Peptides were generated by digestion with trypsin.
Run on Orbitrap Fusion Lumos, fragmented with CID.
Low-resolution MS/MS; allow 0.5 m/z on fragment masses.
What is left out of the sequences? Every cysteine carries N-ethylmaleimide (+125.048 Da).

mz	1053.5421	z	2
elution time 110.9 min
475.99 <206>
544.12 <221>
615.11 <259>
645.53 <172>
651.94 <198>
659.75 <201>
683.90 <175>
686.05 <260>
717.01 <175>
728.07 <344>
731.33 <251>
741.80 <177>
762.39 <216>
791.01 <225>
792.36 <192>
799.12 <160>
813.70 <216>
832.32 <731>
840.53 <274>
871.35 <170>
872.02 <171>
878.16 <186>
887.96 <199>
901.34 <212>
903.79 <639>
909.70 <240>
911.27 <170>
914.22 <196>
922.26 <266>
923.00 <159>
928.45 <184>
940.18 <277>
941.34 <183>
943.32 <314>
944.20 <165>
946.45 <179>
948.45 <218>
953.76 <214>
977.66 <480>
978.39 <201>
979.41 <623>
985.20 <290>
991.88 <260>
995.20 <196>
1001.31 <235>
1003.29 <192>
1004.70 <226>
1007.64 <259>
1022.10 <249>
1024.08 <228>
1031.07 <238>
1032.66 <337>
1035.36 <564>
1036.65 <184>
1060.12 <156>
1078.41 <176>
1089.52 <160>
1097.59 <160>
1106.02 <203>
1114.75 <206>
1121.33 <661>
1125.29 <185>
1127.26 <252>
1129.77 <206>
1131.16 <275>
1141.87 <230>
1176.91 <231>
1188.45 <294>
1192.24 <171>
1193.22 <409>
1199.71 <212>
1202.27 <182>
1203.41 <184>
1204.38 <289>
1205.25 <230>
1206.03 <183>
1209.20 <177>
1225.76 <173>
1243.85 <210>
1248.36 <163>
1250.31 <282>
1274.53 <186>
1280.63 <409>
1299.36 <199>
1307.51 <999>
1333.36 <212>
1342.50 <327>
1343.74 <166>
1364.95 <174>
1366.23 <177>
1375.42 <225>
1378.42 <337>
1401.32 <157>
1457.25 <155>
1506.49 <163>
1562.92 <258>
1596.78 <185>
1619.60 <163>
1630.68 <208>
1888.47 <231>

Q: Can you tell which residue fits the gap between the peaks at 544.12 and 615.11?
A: The gap amounts to 70.99; the matching residue is alanine (A) at residue mass 71.04.

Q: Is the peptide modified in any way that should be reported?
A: Negative.

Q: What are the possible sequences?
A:
* MLADIAIADAAAFTALAEEAK (prob. 0.99)

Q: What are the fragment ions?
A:
y_4+ 475.99
y_7+ 731.33
y_8+ 832.32
y_9+ 979.41
y_11+ 1121.33
y_12+ 1192.24
y_13+ 1307.51
y_14+ 1378.42
b_5+ 544.12
b_6+ 615.11
b_7+ 728.07
b_8+ 799.12
b_9+ 914.22
b_10+ 985.20
b_12+ 1127.26
b_13+ 1274.53
b_14+ 1375.42
b_17+ 1630.68

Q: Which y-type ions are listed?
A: y4, y7, y8, y9, y11, y12, y13 and y14.

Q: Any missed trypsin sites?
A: There are none.